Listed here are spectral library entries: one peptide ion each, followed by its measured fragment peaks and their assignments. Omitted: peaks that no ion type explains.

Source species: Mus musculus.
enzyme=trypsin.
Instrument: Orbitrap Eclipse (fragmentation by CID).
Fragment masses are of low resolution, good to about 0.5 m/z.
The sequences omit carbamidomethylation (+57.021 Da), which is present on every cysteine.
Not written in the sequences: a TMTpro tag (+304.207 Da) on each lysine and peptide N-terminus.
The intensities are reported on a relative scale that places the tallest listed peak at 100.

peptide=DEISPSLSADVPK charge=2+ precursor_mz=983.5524
420.39/7.7 = b1+
451.35/15.2 = y1+
548.29/100.0 = y2+
647.48/30.5 = y3+
662.24/29.7 = b3+
749.29/35.5 = b4+
762.39/15.3 = y4+
1176.63/7.9 = a9+
1217.72/25.9 = y9+
1319.68/80.8 = b10+
1320.60/15.6 = b10+ M+1
1417.88/9.9 = y11+
1418.73/88.9 = b11+
1419.74/37.1 = b11+ M+1
1546.79/9.1 = y12+
P(correct): 99%

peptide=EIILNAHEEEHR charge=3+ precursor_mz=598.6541
175.25/4.9 = y1+
312.19/37.0 = y2+
418.70/34.5 = y6++
434.29/5.3 = b1+
441.23/9.1 = y3+
454.28/12.2 = y7++
479.89/13.5 = b6++
511.26/11.5 = y8++
547.24/14.7 = b2+
548.58/42.9 = b7++
568.09/9.2 = y9++
570.30/23.1 = y4+
571.43/2.2 = y4+ M+1
612.78/26.4 = b8++
660.66/45.5 = b3+
677.44/19.6 = b9++
681.01/8.7 = y11++
699.43/38.3 = y5+
741.99/100.0 = b10++
773.53/25.5 = b4+
774.53/2.6 = b4+ M+1
810.48/28.4 = b11++
819.30/9.0 = y6-NH3+
836.55/31.8 = y6+
887.43/5.0 = b5+
907.32/8.7 = y7+
908.24/4.6 = y7+ M+1
958.51/29.2 = b6+
959.35/8.2 = b6+ M+1
1021.44/14.0 = y8+
1134.46/5.7 = y9+
1135.38/2.1 = y9+ M+1
P(correct): 99%